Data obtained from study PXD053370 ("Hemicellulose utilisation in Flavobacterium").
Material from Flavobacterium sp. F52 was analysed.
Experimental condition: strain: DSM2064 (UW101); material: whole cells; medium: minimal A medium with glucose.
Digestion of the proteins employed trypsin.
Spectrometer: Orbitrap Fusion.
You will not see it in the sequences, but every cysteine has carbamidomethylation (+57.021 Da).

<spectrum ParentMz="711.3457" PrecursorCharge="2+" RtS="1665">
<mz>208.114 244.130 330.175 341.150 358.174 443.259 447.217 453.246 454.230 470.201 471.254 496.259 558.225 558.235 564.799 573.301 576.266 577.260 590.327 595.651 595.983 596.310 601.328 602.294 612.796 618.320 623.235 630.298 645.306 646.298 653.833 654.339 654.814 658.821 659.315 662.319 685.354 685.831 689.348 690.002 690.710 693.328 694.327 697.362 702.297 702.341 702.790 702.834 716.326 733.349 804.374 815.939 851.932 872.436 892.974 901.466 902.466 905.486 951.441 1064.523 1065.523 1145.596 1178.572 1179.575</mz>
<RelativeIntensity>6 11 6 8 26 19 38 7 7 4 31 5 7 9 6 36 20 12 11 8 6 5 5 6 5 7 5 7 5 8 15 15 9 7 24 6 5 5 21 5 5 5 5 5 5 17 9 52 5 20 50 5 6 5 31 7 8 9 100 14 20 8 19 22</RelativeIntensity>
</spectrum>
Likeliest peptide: DKNIFDIEGGGEK
Probability: 99%
PTMs: none
Formula: C61H96N16O23
Calculated monoisotopic mass: 1420.6834 Da
Share of listed intensity explained: 62%
Bond coverage: 8 of 12
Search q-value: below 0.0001
Residues the ladder does not order: G9-K13
What each peak is: 951.44 = y9 | 702.83 = parent-NH3 2+ | 804.37 = y8 | 447.22 = y5 | 471.25 = b4 | 358.17 = b3 | 1179.58 = y11 isotope | 689.35 = y7 | 576.27 = y6 | 733.35 = b6 | 1178.57 = y11 | 443.26 = a4 | 702.34 = parent-H2O 2+ | 654.34 = y12 2+ isotope | 653.83 = y12 2+ | 1064.52 = y10 | 244.13 = b2 | 590.33 = a5 | 341.15 = b3-NH3 | 454.23 = b4-NH3 | 453.25 = b4-H2O | 618.32 = b5 | 330.18 = a3 | 716.33 = b6-NH3